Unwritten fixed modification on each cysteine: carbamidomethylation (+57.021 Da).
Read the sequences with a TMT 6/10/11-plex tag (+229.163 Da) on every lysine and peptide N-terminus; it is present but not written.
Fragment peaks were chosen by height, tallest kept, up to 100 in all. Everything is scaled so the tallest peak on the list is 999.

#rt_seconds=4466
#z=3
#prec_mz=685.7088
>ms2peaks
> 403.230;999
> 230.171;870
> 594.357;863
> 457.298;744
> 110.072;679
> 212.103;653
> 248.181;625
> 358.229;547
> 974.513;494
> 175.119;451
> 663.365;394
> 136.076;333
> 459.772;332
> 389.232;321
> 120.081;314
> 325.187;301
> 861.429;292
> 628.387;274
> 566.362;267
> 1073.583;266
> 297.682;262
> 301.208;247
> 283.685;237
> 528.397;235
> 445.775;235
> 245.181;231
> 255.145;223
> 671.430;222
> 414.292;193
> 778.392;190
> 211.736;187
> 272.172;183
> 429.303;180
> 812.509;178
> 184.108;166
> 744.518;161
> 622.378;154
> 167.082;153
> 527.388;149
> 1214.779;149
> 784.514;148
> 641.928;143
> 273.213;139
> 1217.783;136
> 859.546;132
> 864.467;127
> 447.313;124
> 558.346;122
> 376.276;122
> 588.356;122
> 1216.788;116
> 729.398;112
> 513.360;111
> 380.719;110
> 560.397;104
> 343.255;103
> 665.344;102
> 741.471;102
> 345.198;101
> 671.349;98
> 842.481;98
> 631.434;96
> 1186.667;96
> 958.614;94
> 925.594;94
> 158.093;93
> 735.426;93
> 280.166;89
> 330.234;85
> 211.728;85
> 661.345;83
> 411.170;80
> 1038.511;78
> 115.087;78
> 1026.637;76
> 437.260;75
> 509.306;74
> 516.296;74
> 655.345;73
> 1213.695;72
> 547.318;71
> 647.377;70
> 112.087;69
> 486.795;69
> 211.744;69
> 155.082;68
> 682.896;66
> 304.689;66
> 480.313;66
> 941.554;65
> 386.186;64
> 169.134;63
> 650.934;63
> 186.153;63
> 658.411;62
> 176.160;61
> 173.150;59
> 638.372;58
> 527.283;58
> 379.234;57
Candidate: QVHPNLVLM(ox)DFLMPR [near certain, 99%]
Elemental formula: C90[13C]4H152N23[15N]O23S2
Explained intensity: 49%
Bonds covered: 11 of 14
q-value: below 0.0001
Source protein: Response regulator receiver domain protein (CheY-like) (Synpcc7942_1110, Q31P79)
Protein positions: 76-90
Taxon: Synechococcus elongatus
Neutral mass: 2054.105 Da
Matched peaks: 110.072 imm(H); 112.087 imm(R-NH3); 120.081 imm(F); 158.093 y1-NH3; 175.119 y1; 230.171 intact tag; 255.145 y2-NH3; 272.172 y2; 297.682 b3^2; 325.187 internal PNL; 330.234 a1; 358.229 b1; 386.186 y3-NH3; 403.230 b5^2; 429.303 a2; 457.298 b2; 459.772 b6^2; 509.306 b7^2; 516.296 y4; 566.362 a3; 594.357 b3; 663.365 y5; 778.392 y6; 861.429 y7-CH4SO; 974.513 y8-CH4SO; 1038.511 y8; 1073.583 y9-CH4SO; 1186.667 y10-CH4SO
Probable second peptide in the scan: AIVDLALKA (2+), giving 414.292 b2; 447.313 y2; 513.360 b3; 560.397 y3; 628.387 b4; 631.434 y4; 741.471 b5; 744.518 y5; 812.509 b6; 859.546 y6; 925.594 b7; 958.614 y7

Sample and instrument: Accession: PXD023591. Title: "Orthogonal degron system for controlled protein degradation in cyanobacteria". This one is from Synechococcus elongatus PCC 7942 = FACHB-805. The sample: strain: PCC 7942; method: TMT labelling, nanoLC-MS/MS Q Exactive HF-X, HCD DDA; mixed conditions: uninduced, 2 h induced, 4 h induced degron system (3 replicates each). Protease: trypsin.